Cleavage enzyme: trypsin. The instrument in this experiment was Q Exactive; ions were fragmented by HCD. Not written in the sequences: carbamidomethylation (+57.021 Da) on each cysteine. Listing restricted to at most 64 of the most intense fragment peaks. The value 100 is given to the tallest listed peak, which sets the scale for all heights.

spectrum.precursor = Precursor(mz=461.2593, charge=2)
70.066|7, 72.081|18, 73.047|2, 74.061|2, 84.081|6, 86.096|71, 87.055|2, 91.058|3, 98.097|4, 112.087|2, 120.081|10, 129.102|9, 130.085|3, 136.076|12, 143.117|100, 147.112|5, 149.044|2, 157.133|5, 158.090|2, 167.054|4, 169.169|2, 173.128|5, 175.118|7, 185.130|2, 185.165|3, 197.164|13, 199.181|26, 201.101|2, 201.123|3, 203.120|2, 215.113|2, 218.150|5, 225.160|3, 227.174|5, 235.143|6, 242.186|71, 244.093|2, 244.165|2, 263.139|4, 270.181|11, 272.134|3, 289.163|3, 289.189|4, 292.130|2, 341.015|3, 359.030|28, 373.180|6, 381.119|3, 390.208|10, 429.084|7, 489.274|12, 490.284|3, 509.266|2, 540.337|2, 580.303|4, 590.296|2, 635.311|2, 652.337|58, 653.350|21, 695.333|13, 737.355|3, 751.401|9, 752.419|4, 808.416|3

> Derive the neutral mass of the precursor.
It is 920.504 Da, since (m/z − 1.00728) × 2 gives that value.

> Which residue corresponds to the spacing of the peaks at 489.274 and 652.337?
Gap 163.063: tyrosine (Y), residue mass 163.063.

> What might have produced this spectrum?
IVGYGERK
Posterior probability: 0.85

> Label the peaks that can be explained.
72.081  V immonium
84.081  K-17 immonium
86.096  L/I immonium
112.087  R-17 immonium
129.102  y1-18
130.085  y1-17
136.076  Y immonium
147.112  y1
185.165  a2
242.186  a3
270.181  b3
489.274  y4
635.311  y5-17
652.337  y5
808.416  y7

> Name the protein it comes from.
DNA polymerase IV (POL4, P25615), residues 427 to 434.

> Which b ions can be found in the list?
b3.

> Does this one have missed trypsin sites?
The peptide has 1, after R7.

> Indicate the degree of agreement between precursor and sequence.
The deviation from the calculated m/z of 461.2613 is -4.2 ppm.